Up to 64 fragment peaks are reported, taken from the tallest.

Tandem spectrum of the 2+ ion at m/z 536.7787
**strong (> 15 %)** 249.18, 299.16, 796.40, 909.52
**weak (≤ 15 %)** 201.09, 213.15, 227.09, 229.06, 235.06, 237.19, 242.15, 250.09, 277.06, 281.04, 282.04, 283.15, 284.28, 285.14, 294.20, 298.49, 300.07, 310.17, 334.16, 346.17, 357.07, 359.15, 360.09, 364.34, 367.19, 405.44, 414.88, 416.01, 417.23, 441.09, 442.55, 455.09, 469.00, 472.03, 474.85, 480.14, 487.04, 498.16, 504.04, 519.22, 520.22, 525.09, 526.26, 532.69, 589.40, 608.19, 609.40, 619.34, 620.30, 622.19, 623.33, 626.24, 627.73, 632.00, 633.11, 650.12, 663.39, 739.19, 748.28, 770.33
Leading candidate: YLGLQMGYK
How sure: secure
Theoretical neutral mass: 1071.5423 Da
Error: +0.5 ppm
Bond coverage: 7 of 8
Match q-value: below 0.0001
From protein: Solute carrier organic anion transporter family member 2A1 (SLCO2A1, Q92959)
Protein positions: 606-614
Species: Homo sapiens
Order taken from the database: Y8-K9
Labelled peaks: 796.40 (y7), 249.18 (a2), 909.52 (y8), 498.16 (y4), 367.19 (y3), 277.06 (b2), 626.24 (y5), 334.16 (b3), 310.17 (y2)

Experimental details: The biological material was derived from Homo sapiens. The proteins were cleaved with trypsin. Acquisition instrument: Orbitrap Fusion Lumos. MS2 resolution: low (0.5 m/z tolerance).